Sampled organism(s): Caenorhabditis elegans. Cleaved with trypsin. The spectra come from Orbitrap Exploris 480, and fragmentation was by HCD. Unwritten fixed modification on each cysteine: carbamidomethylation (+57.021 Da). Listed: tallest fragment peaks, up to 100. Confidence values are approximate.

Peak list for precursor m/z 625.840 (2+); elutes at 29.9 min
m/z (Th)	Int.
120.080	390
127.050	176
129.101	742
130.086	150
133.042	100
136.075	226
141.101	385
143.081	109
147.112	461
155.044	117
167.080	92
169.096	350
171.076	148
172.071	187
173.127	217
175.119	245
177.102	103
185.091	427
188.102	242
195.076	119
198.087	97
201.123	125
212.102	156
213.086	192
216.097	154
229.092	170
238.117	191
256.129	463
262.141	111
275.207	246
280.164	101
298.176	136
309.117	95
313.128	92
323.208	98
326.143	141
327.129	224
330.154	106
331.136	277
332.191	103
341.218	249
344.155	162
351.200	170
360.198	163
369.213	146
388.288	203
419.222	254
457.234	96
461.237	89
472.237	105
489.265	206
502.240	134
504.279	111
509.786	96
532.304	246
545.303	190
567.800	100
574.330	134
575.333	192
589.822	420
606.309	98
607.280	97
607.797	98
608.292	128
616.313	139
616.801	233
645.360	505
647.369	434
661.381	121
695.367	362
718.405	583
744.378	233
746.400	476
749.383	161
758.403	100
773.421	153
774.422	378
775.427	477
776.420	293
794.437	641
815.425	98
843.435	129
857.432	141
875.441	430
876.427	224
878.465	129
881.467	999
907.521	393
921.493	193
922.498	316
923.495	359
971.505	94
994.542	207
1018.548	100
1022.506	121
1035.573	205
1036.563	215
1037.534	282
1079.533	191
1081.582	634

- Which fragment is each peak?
  129.101 [y1-H2O]; 130.086 [y1-NH3]; 136.075 [Imm-Y]; 147.112 [y1]; 188.102 [a2]; 198.087 [b2-H2O]; 216.097 [b2]; 326.143 [b3-H2O]; 327.129 [b3-NH3]; 332.191 [y3]; 341.218 [internal-QIV]; 344.155 [b3]; 419.222 [y4]; 457.234 [b4]; 504.279 [internal-QIVY]; 532.304 [y5]; 695.367 [y6]; 776.420 [y7-H2O]; 794.437 [y7]; 815.425 [b7-NH3]; 907.521 [y8]; 1018.548 [y9-NH3]; 1035.573 [y9]

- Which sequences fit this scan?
  NTQIVYLSGQK 0.99

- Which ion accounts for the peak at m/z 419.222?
  m/z 419.222 is labelled y4, which refers to the last 4 residues (SGQK), charge 1+.

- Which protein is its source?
  RSD-2 domain-containing protein (rsd-2, Q9XUE3), residues 931 to 941.